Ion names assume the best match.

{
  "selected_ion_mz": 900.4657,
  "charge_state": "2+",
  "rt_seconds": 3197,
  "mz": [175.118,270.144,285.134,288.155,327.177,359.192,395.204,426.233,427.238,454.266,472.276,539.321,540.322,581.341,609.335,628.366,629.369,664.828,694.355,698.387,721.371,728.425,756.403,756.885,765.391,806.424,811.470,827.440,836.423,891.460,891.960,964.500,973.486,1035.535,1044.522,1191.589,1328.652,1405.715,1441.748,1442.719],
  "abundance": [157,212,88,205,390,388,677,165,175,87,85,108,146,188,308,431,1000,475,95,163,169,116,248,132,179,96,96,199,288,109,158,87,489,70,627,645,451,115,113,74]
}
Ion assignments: y3 (395.204) | y11 (1191.589) | y10 (1044.522) | y9 (973.486) | y12++ (664.828) | y12 (1328.652) | b4 (359.192) | b6 (609.335) | y8 (836.423) | b7 (756.403) | b3-H2O (270.144) | b3 (288.155) | b8 (827.440) | a6 (581.341) | y7 (765.391) | y13++ (721.371) | parent-H2O++ isotope (891.960) | y1 (175.118) | y14++ (756.885) | b14 (1405.715) | parent-H2O++ (891.460) | y15++ (806.424) | y6 (694.355) | internal-HF (285.134) | b9 (964.500) | b5-H2O (454.266) | b5 (472.276) | b10 (1035.535)
Peptide call: STVALHFAHAAALDGYR (prob. 0.99)
Modified residues: none; Molecular formula: C81H122N24O23; Monoisotopic mass: 1798.9115 Da; Precursor error: +3.0 ppm; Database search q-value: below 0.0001; Protein: Cobyrinic acid a,c-diamide synthase (Pden_2913, A1B653); Protein's organism: Paracoccus denitrificans; Measured neutral mass: 1798.917 Da; Stretches of unproven order: S1-T2, A12-D14, G15-Y16

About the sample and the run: Organism: Paracoccus denitrificans SD1. Recorded for this sample: material: cells. Digestion of the proteins employed trypsin. MS2 spectra: HCD, acquired on Orbitrap Exploris 480.